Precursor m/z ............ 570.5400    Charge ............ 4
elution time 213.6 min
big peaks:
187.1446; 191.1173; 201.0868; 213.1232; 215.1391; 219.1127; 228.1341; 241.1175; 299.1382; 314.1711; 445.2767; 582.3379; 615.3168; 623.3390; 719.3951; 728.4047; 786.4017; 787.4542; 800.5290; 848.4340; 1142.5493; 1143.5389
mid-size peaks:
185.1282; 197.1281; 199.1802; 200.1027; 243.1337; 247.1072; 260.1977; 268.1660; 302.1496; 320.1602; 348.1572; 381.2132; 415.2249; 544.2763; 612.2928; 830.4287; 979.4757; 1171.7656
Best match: FATLAELVQYYMEHHGQLK with an M+1 precursor 0.90
Formula: C105H156N26O29S
Explained intensity: 42%
Backbone bonds with an ion: 9 of 18
Neutral mass: 2278.131 Da (M+1 peak)
Order taken from the database: F1-A2, L4-Y10, G16-Q17, L18-K19
Identified fragments:
* 582.3379 = y(5)
* 219.1127 = b(2)
* 445.2767 = y(4)
* 719.3951 = y(6)
* 1142.5493 = y(9)
* 191.1173 = a(2)
* 314.1711 = internal LAE
* 615.3168 = b(6)-H2O
* 848.4340 = y(7)
* 728.4047 = b(7)-H2O
* 979.4757 = y(8)
* 260.1977 = y(2)
* 302.1496 = b(3)-H2O
* 320.1602 = b(3)
* 830.4287 = y(7)-H2O

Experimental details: The sample was prepared from Homo sapiens. The sample: material: colon mucosa biopsy (sigmoid); clinical group: ulcerative colitis (non-inflamed tissue); method: nanoLC C18, Q Exactive Plus, positive DDA, label-free. The peptides come from proteins digested with trypsin. Dissociation method: HCD.